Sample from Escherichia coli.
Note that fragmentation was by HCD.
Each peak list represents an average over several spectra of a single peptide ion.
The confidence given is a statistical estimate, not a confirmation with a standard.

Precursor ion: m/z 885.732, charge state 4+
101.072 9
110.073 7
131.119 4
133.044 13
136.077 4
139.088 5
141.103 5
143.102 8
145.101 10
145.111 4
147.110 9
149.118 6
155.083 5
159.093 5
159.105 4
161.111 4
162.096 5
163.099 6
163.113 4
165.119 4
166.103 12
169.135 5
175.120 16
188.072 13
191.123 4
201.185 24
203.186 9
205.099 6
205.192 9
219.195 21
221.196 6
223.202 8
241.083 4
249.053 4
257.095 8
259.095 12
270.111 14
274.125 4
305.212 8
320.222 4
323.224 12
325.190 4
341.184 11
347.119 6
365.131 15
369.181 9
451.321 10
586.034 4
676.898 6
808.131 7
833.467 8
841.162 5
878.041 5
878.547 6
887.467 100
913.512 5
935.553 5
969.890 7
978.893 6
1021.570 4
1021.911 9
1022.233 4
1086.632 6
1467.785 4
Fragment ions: 205.099 [y1]; 365.131 [y2]; 676.898 [b7++]; 833.467 [b10++]; 808.131 [b14+++]; 841.162 [b15+++]; 913.512 [b17+++]; 1467.785 [b19++]; 978.893 [b19+++]; 1021.570 [b20+++]; 347.119 [y2-H2O]; 101.072 [Q immonium]; 133.044 [C(cam) immonium]; 159.093 [W immonium]; 305.212 [intact tag]; 1021.911 [b20+++ M+1]; 1022.233 [b20+++ M+2]
Leading candidate: [+304.2054]-RMEAAGK[+304.2054]PTDK[+304.2054]PNLVC[+57.0215]GPVQIC[+57.0215]W [0.90]
Modifications: an iTRAQ 8-plex tag on the N-terminus, an iTRAQ 8-plex tag on K7, an iTRAQ 8-plex tag on K11, carbamidomethylation on C16 and carbamidomethylation on C22; Molecular formula: C134[13C]21H255N42[15N]3O42S3; Calculated monoisotopic mass: 3538.8979 Da; Bond coverage: 9 of 22; Order not fixed by the main ion series: R1-K7, P8-D10, K11-L14, C16-G17, P18-V19